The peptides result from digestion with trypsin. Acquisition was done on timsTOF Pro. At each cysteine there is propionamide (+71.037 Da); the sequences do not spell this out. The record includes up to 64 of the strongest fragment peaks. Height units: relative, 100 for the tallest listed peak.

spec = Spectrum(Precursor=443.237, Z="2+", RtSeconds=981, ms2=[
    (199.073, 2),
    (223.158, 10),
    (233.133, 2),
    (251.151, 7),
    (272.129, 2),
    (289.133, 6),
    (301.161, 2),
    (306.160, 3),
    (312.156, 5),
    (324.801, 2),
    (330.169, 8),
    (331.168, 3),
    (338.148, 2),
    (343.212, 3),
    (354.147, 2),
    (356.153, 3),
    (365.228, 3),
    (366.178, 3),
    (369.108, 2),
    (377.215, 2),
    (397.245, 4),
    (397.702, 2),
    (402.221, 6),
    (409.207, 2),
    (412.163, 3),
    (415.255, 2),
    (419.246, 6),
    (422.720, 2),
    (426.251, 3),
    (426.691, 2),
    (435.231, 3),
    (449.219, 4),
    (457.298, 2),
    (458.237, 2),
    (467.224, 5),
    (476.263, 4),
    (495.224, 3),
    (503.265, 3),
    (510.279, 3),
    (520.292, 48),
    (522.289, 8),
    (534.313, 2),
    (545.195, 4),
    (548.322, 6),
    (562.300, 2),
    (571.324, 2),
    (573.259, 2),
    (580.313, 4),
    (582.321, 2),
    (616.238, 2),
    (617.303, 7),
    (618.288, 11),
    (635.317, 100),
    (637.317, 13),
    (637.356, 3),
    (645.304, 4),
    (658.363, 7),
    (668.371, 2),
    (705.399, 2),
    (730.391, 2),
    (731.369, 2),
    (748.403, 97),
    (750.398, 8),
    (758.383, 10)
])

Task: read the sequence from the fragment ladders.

For precursor m/z 443.237 and charge 2+: neutral mass 884.459 Da.

The y series is read from the C-terminus and starts from water plus a proton (19.018):
y2 306.160: +287.142 = a gap that fits C(+71.04) + L/I, or M + R, or T + W (order open)
y3 419.246: +113.086 = L/I
y4 520.292: +101.046 = T
y5 635.317: +115.025 = D
y6 748.403: +113.086 = L/I
Last y -> MH+ (whole peptide): 137.06 = H

b ladder, read from the N-terminal end, beginning with a proton (1.007):
b2 251.151: +250.144 = a gap that fits H + L/I (order open)
b3 366.178: +115.027 = D
b4 467.224: +101.046 = T
b5 580.313: +113.089 = L/I
What is left from the last b ion to MH+ less water: 287.14 = a gap that fits C(+71.04) + L/I, or M + R, or T + W (order open)

So far the sequence reads HLDTL<gap 287.142>, with masses in place of the unread parts. Any L could be I.

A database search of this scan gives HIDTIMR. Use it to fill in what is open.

287.142: MR, 287.142 by calculation
Calculated mass 884.454 Da; observed 884.459 Da.

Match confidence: near certain
Fragment ions: 306.160 -> y2 +MR; 419.246 -> y3 +I; 520.292 -> y4 +T; 635.317 -> y5 +D; 748.403 -> y6 +I; 251.151 -> b2 +HI; 366.178 -> b3 +D; 467.224 -> b4 +T; 580.313 -> b5 +I; 289.133 -> y2-NH3; 402.221 -> y3-NH3; 503.265 -> y4-NH3; 617.303 -> y5-H2O; 618.288 -> y5-NH3; 730.391 -> y6-H2O; 449.219 -> b4-H2O; 562.300 -> b5-H2O; 223.158 -> a2; 312.156 -> IDT-H2O internal; 330.169 -> IDT internal